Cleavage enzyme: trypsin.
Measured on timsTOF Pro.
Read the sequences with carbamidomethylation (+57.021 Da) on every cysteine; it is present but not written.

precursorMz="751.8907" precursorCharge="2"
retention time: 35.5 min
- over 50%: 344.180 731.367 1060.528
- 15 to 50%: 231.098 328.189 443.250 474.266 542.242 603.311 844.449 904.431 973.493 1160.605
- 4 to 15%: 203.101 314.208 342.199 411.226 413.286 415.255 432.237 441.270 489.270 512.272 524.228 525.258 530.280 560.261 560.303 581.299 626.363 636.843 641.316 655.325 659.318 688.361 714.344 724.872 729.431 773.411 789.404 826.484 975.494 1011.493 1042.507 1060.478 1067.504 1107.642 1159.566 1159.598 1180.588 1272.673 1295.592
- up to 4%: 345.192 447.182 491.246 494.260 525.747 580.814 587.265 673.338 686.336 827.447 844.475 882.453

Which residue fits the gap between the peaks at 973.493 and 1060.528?
The step is 87.035; serine (S) has residue mass 87.032 and matches it.

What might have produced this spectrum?
TELVSQ(+0.98)LQEGEIR, 0.99

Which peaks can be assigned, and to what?
mz,ion
203.10,a2
231.10,b2
344.18,b3
415.26,a4
443.25,b4
474.27,y4
512.27,b5-H2O
530.28,b5
603.31,y5
636.84,y11²⁺
641.32,b6-H2O
659.32,b6
714.34,y6-NH3
731.37,y6
844.45,y7
882.45,b8-H2O
973.49,y8
1011.49,b9-H2O
1042.51,y9-H2O
1060.53,y9
1159.60,y10
1160.61,y10+i
1272.67,y11

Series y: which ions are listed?
y4, y5, y6, y7, y8, y9, y10 and y11.

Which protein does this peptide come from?
30S ribosomal protein S1 (CCNA_03702, A0A0H3CCW5), residues 193 to 205.